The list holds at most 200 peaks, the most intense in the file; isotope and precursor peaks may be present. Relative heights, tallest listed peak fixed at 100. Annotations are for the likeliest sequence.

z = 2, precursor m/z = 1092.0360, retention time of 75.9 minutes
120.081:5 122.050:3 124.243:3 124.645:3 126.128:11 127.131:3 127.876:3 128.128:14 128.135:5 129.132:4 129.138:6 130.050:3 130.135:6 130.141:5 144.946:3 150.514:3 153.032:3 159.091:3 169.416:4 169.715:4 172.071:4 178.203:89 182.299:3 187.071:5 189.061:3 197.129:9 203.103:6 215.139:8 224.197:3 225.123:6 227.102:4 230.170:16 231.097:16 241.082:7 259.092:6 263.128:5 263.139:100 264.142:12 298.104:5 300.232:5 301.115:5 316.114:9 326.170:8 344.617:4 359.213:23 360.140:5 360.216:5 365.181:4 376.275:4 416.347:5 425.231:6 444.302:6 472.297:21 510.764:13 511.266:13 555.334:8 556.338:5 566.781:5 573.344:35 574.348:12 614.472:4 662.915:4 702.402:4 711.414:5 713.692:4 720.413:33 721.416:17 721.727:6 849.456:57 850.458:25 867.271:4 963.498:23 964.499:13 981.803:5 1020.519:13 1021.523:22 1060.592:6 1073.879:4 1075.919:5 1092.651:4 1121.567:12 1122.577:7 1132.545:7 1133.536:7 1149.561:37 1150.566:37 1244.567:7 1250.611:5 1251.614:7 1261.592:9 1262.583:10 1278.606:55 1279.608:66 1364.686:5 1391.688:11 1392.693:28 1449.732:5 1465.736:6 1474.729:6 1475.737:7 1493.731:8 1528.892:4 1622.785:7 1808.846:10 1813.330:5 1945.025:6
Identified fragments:
263.139 y2 +PF
359.213 b1 +(+229.16)-E
472.297 b2 +I
573.344 b3 +T
720.413 b4 +F
849.456 b5 +E
963.498 b6 +N
1020.519 b7 +G
1149.561 b8 +E
1278.606 b9 +E
1391.688 b10 +L
555.334 b3-H2O
702.402 b4-H2O
1132.545 b8-NH3
1474.729 b11-H2O
444.302 a2
1121.567 a8
1250.611 a9
172.071 int(NG)
187.071 int(GE)
197.129 int(IT-H2O)
203.103 int(TE-CO)
215.139 int(IT)
231.097 int(TE)
241.082 int(EE-H2O)
259.092 int(EE)
298.104 int(GEE-H2O)
301.115 int(ENG)
316.114 int(GEE)
360.140 int(TEE)
120.081 F immonium
230.170 cleaved tag
126.128 tag reporter
127.131 tag reporter
128.128 tag reporter
128.135 tag reporter
129.132 tag reporter
129.138 tag reporter
130.135 tag reporter
130.141 tag reporter
264.142 y2 13C
360.216 b1 13C
556.338 b3-H2O 13C
574.348 b3 13C
721.416 b4 13C
850.458 b5 13C
964.499 b6 13C
1122.577 a8 13C
1150.566 b8 13C
1251.614 a9 13C
1279.608 b9 13C
1475.737 b11-H2O 13C
ID: (+229.16)-EITFENGEELTEEGLPF, 0.99
PTMs: a TMT 6/10/11-plex tag on the N-terminus | Chemical formula: C95[13C]4H148N19[15N]O35 | Calculated mass: 2182.0521 Da | Mass error: +2.5 ppm | Backbone bonds with an ion: 11 of 16 | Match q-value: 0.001 | From protein: Endoplasmic reticulum resident protein 44 (Erp44, Q9D1Q6) | Residues: 247-263 | Organism: Mus musculus | Neutral mass: 2182.057 Da | Termini: one end was not made by the enzyme | Residues the ladder does not order: T11-L15, P16-F17

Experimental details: This sample is of Mus musculus origin. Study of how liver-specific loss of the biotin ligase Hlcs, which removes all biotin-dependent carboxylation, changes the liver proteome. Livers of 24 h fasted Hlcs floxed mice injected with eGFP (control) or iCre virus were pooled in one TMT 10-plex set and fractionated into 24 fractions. Sample conditions: run type: fraction series; material: liver; genotype: Hlcs floxed; time: 24 h fasted; tmt mix: eGFP-injected control and iCre-injected Hlcs liver knockout; fraction: 22. Protease: trypsin. Measured on Orbitrap Fusion Lumos (HCD).